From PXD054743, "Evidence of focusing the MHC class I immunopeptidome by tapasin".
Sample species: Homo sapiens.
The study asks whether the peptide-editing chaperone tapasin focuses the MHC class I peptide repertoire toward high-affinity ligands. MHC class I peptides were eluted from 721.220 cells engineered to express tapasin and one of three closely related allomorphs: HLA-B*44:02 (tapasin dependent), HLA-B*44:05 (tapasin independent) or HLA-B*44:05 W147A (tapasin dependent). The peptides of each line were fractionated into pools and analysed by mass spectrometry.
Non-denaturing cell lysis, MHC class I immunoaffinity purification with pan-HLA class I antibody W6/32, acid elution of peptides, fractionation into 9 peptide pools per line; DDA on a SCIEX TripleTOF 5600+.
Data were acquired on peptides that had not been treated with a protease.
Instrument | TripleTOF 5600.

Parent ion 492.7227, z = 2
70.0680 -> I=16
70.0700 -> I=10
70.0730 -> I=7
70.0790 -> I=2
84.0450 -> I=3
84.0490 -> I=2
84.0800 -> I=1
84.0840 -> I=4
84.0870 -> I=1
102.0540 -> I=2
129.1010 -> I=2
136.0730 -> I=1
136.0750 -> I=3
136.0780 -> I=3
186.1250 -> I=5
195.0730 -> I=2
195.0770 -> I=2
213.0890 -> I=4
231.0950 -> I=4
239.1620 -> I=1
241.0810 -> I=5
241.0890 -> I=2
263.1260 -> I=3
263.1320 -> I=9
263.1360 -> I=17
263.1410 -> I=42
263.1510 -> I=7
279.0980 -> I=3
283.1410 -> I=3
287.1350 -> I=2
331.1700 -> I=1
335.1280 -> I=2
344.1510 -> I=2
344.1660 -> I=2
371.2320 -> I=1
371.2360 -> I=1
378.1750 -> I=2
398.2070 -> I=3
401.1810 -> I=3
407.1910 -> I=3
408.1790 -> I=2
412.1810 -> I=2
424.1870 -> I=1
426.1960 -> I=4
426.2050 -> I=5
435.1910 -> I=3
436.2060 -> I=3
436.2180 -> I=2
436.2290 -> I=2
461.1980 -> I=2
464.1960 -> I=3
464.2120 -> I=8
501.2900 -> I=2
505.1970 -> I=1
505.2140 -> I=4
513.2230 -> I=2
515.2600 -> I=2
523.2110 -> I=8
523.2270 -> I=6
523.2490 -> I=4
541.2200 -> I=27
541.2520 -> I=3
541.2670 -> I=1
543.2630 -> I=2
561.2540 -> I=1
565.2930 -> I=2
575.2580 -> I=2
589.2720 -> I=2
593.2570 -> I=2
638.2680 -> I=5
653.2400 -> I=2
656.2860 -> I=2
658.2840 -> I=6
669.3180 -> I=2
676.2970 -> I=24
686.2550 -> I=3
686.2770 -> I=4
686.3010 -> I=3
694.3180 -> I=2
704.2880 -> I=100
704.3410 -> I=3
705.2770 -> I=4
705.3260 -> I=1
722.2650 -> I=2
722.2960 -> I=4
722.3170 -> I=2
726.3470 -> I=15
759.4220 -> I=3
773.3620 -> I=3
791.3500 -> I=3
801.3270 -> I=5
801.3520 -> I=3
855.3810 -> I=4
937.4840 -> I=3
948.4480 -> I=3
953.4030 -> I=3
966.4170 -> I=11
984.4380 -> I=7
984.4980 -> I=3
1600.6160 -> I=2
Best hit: EEGKDYPF [99%]
Elemental formula: C45H61N9O16; Monoisotopic mass: 983.4236 Da; Precursor error: +7.3 ppm; Backbone bonds with an ion: 6 of 7; Protein match: DNA methyltransferase 1-associated protein 1 (DMAP1, Q9NPF5); Position in protein: 119-126; Protein's organism: Homo sapiens; Order taken from the database: P7-F8
Peak labels: 263.1410 = y2+, 426.2050 = y3+, 541.2200 = y4+, 669.3180 = y5+, 726.3470 = y6+, 855.3810 = y7+, 722.2960 = b6+, 523.2110 = y4-H2O+, 241.0810 = b2-H2O+, 426.1960 = b4-H2O+, 704.2880 = b6-H2O+, 705.2770 = b6-NH3+, 801.3520 = b7-H2O+, 401.1810 = b7-H2O++, 102.0540 = a1+, 231.0950 = a2+, 186.1250 = internal GK, 279.0980 = internal DY, 407.1910 = internal KDY, 464.2120 = internal GKDY, 70.0680 = P immonium, 84.0450 = E-H2O immonium, 84.0800 = K-NH3 immonium, 136.0750 = Y immonium